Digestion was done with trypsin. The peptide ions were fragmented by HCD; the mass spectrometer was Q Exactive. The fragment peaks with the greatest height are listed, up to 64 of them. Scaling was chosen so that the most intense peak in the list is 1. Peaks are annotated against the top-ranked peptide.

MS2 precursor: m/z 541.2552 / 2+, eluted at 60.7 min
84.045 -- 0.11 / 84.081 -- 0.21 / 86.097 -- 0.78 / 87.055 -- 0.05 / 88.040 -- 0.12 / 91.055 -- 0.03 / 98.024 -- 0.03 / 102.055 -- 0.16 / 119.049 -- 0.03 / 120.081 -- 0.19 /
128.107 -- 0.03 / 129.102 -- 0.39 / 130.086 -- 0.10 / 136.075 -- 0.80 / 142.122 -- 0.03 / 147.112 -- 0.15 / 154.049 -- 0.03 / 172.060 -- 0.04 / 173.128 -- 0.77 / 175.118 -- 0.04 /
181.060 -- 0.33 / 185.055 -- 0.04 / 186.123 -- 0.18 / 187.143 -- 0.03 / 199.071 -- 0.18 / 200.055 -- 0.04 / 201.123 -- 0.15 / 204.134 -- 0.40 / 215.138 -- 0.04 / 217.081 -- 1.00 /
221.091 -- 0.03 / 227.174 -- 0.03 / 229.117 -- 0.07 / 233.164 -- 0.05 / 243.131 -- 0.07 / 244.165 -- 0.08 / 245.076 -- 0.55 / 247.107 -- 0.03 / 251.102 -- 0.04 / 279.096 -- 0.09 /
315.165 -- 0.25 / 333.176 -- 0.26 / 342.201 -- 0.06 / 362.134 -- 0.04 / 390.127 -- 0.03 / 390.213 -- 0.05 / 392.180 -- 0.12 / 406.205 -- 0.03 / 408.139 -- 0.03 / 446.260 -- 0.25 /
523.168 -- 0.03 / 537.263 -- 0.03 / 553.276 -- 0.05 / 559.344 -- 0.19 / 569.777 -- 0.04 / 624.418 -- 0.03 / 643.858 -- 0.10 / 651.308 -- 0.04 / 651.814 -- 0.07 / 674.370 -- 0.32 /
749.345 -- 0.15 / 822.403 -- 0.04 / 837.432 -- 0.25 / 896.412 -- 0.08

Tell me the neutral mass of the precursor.
The m/z less the proton mass (1.00728), all multiplied by 2, is 1080.496 Da.

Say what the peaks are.
y1 +K 147.11
y2 +G 204.13
y3 +E 333.18
y4 +L 446.26
y5 +I 559.34
y6 +D 674.37
y7 +Y 837.43
b2 +DE 245.08
b3 +Y 408.14
b4 +D 523.17
y1-H2O 129.10
y1-NH3 130.09
y2-H2O 186.12
y3-H2O 315.17
b3-H2O 390.13
a1 88.04
a2 217.08
int DI-CO 201.12
int IL 227.17
int DI 229.12
int YD-CO 251.10
int YD 279.10
int DIL 342.20
int YDI 392.18
imm(E-H2O) 84.05
imm(K-NH3) 84.08
imm(L/I) 86.10
imm(E) 102.06
imm(Y) 136.08

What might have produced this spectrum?
DEYDILEGK
Confidence: firm, 99%

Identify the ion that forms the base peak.
You are looking at a2 at m/z 217.081, which corresponds to the first 2 residues (DE), charge 1+, minus CO.